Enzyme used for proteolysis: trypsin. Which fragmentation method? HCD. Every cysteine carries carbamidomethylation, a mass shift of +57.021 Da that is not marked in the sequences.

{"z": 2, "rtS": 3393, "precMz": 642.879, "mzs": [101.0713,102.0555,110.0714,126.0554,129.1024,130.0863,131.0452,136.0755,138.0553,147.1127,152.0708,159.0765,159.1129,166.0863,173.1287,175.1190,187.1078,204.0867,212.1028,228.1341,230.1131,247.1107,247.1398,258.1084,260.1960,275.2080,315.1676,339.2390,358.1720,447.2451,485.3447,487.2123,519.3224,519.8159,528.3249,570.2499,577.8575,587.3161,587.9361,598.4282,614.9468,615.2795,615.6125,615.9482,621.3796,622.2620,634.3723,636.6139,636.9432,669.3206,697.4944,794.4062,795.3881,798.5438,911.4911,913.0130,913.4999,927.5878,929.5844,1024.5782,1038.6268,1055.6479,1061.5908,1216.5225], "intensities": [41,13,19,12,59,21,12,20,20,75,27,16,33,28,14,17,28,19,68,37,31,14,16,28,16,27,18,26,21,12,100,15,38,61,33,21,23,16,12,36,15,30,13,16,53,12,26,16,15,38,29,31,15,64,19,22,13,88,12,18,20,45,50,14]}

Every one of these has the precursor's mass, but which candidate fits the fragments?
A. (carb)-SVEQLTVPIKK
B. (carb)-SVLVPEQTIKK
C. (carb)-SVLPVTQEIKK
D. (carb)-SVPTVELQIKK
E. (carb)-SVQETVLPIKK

Candidate E, (carb)-SVQETVLPIKK. For the b and y ions, the match counts are 10 for A, 7 for B, 7 for C, 7 for D and 14 for E.

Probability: 99%
Peaks accounted for: 485.34 [y4], 927.59 [y8], 147.11 [y1], 212.10 [b2-H2O], 798.54 [y7], 519.82 [y9-NH3++], 129.10 [y1-H2O], 1055.65 [y9], 101.07 [Q immonium], 519.32 [y9-H2O++], 669.32 [b6-H2O], 228.13 [int VQ], 598.43 [y5], 528.32 [y9++], 230.11 [b2], 697.49 [y6], 258.11 [int QE], 275.21 [y2], 634.37 [parent-NH3++], 339.24 [int PIK], 577.86 [y10++], 130.09 [y1-NH3], 570.25 [b5-H2O], 358.17 [b3], 1038.63 [y9-NH3], 487.21 [b4], 102.06 [E immonium], 131.05 [b1]